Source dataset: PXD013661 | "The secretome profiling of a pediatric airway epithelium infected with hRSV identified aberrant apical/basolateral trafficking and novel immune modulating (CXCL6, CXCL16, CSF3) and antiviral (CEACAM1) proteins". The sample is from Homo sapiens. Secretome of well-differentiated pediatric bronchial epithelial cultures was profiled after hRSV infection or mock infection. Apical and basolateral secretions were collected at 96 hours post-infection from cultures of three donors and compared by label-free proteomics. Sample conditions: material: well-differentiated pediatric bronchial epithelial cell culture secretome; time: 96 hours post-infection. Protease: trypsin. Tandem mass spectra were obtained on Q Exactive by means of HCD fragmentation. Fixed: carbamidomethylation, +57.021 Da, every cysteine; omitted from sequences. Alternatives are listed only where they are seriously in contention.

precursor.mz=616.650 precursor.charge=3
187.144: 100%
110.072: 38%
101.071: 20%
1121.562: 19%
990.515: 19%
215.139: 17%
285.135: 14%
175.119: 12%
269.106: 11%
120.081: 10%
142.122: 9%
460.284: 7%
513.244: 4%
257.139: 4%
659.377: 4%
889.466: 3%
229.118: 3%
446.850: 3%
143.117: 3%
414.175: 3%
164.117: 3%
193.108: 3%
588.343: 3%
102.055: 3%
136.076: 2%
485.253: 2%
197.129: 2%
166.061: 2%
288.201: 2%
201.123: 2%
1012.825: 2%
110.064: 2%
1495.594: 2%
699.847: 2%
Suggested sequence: TIVEFHMTTEAQATIR
Confidence: almost certain
PTMs: none; Chemical formula: C80H130N22O26S; Bond coverage: 9 of 15; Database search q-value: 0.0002; Organism: Homo sapiens; Observed mass: 1846.928 Da; Order not fixed by the main ion series: T1-I2, V3-H6, T9-E10, A13-T14
Fragment matches: 175.119 is y1 | 288.201 is y2 | 460.284 is y4 | 588.343 is y5 | 659.377 is y6 | 889.466 is y8 | 990.515 is y9 | 1121.562 is y10 | 215.139 is b2 | 197.129 is b2-H2O | 187.144 is a2 | 201.123 is int VE-CO | 229.118 is int VE | 257.139 is int FH-CO | 269.106 is int HM | 285.135 is int FH | 414.175 is int EFH | 513.244 is int VEFH | 101.071 is immonium Q | 102.055 is immonium E | 110.072 is immonium H | 120.081 is immonium F